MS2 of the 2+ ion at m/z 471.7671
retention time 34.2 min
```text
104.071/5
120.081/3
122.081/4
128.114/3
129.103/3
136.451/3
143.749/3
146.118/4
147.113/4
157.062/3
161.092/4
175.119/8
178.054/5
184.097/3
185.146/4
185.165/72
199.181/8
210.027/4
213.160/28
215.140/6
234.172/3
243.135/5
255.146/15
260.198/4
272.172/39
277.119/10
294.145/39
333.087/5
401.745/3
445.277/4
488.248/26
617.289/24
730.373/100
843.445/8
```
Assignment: VILESEPR (prob. 99%)
Chemical formula: C41H71N11O14 | Calculated monoisotopic mass: 941.5182 Da | Error: +1.5 ppm | Share of listed intensity explained: 69% | Backbone bonds with an ion: 5 of 7 | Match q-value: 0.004
Ion assignments:
y(1): 175.119
a(2): 185.165
b(2): 213.160
internal LE-CO: 215.140
internal LE: 243.135
y(2)-NH3: 255.146
y(2): 272.172
y(4): 488.248
y(5): 617.289
y(6): 730.373

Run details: The peptides come from proteins digested with trypsin. Setup: Q Exactive, HCD.